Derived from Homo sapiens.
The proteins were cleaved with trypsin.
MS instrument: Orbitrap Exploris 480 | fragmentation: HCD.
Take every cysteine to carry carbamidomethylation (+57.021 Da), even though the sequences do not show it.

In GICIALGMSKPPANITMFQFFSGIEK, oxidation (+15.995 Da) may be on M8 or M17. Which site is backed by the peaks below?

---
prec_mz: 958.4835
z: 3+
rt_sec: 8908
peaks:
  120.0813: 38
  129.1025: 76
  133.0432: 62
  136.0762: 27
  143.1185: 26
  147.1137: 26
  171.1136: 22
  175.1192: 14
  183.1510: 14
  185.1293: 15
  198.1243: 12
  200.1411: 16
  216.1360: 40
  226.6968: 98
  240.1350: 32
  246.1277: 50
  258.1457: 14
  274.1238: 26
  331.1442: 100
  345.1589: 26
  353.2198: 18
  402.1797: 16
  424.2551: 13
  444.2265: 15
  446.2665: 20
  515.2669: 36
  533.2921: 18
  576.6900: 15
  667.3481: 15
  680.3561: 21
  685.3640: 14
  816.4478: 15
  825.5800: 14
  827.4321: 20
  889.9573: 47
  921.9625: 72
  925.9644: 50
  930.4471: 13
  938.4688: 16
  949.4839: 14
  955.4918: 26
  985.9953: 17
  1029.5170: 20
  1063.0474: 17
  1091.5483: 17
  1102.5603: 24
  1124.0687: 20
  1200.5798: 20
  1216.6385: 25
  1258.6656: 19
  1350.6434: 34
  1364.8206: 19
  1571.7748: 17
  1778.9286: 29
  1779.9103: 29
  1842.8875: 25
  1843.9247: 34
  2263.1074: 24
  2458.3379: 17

The location is M17: GICIALGMSKPPANITM(+15.99)FQFFSGIEK. Agreement with y16^2 at 921.9625, y11 at 1350.6434 and y16 at 1842.8875 is found for M17 but not for M8.

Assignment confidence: confident, 99%
Ions assigned:
- 120.0813: Imm-F
- 129.1025: y1-18
- 133.0432: Imm-C(cam)
- 143.1185: a2
- 147.1137: y1
- 171.1136: b2
- 258.1457: y2-18
- 331.1442: b3
- 345.1589: int. CIA
- 444.2265: b4
- 446.2665: y4
- 515.2669: b5
- 533.2921: y5
- 667.3481: b7-18
- 680.3561: y6
- 685.3640: b7
- 827.4321: y7
- 889.9573: y16-64^2
- 921.9625: y16^2
- 938.4688: y8-17
- 955.4918: y8
- 985.9953: y17^2
- 1029.5170: y18^2
- 1102.5603: y9
- 1350.6434: y11
- 1842.8875: y16